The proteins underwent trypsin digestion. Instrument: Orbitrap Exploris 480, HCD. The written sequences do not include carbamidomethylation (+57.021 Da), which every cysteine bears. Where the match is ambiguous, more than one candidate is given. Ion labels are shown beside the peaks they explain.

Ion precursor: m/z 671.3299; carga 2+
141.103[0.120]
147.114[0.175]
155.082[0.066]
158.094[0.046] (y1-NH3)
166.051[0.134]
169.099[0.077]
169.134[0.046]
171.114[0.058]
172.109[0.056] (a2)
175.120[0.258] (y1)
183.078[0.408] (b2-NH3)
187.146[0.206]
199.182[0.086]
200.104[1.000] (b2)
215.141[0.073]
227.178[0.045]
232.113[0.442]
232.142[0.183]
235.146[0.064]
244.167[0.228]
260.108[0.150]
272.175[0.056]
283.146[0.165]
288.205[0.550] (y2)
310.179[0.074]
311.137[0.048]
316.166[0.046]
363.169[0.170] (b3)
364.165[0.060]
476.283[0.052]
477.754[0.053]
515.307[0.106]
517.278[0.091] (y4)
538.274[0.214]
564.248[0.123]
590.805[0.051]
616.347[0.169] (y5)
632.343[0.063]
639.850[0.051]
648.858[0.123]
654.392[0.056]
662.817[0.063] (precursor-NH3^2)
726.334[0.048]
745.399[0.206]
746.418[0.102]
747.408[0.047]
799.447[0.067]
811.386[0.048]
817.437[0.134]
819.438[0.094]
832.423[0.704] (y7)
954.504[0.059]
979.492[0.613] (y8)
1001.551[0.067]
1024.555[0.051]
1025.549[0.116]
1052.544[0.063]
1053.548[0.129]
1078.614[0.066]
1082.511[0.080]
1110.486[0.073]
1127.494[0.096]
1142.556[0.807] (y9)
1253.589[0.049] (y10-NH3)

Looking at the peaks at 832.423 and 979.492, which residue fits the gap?
They sit 147.069 apart, and that matches phenylalanine (F) (residue mass 147.068).

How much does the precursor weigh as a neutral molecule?
First m/z − 1.00728, then × 2: 1340.645 Da.

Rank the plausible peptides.
AQYFSEVNDLR, 0.99

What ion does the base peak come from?
The ion b2 accounts for m/z 200.104: the first 2 residues (AQ), charge 1+.